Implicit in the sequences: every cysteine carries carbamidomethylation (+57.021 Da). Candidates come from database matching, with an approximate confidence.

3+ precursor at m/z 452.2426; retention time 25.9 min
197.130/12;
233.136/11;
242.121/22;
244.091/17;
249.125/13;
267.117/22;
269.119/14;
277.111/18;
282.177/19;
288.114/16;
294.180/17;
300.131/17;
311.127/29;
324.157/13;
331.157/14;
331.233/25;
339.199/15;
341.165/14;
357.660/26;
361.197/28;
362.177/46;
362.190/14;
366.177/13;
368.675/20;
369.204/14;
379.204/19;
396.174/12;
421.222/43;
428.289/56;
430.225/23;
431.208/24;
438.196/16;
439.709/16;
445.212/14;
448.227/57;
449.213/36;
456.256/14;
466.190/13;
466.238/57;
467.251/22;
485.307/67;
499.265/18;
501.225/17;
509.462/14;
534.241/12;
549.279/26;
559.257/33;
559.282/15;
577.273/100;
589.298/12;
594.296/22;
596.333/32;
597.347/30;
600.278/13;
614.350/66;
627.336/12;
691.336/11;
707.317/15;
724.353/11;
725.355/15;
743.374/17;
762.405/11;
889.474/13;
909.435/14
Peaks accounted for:
331.233,y3 +LAK
428.289,y4 +P
485.307,y5 +G
614.350,y6 +E
889.474,y8 +QF
379.204,b3 +QIH
466.238,b4 +S
594.296,b5 +Q
596.333,y6-H2O
361.197,b3-H2O
362.177,b3-NH3
448.227,b4-H2O
449.213,b4-NH3
577.273,b5-NH3
339.199,internal-GPLA
First choice: QIHSQFEGPLAK - high
PTMs: none
Precursor mass error: +1.4 ppm
Protein's organism: Caulobacter vibrioides
Observed mass: 1353.706 Da
Order taken from the database: Q1-H3, L10-K12

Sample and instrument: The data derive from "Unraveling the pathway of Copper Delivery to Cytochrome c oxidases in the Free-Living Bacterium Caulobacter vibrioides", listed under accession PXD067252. The sample was taken from Caulobacter vibrioides NA1000. Experimental condition: strain: NA1000; material: whole cells. The peptides come from proteins digested with trypsin. The mass spectrometer used for acquisition was timsTOF Pro.